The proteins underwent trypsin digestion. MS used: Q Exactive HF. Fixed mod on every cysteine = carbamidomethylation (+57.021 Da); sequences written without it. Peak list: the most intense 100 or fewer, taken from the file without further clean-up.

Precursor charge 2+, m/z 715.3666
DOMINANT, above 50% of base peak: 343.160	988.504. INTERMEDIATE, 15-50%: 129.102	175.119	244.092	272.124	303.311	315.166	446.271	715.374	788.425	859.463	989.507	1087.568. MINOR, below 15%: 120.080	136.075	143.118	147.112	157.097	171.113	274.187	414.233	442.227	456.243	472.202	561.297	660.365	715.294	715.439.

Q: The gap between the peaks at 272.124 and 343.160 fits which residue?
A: Subtraction gives 71.036, which matches the residue mass of alanine (A) (71.037).

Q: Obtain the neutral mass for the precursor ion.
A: 1428.719 Da [(m/z − 1.00728) × 2].

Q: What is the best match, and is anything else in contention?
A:
#1 VGDAVEAQVDTAVR [99%]

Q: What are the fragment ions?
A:
a2	129.10
internal AV-CO	143.12
b2	157.10
internal AV	171.11
y1	175.12
internal GDA	244.09
b3	272.12
y2	274.19
a4	315.17
b4	343.16
a5	414.23
b5	442.23
y4	446.27
y5	561.30
y6	660.37
y7	788.43
y8	859.46
y9	988.50
y9 isotope	989.51
y10	1087.57

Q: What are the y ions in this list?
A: y1, y2, y4, y5, y6, y7, y8, y9 and y10.

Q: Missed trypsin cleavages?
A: No missed sites.

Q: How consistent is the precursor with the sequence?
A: m/z calculated: 715.3677. Resulting error: -1.6 ppm.

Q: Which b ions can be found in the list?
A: b2, b3, b4 and b5.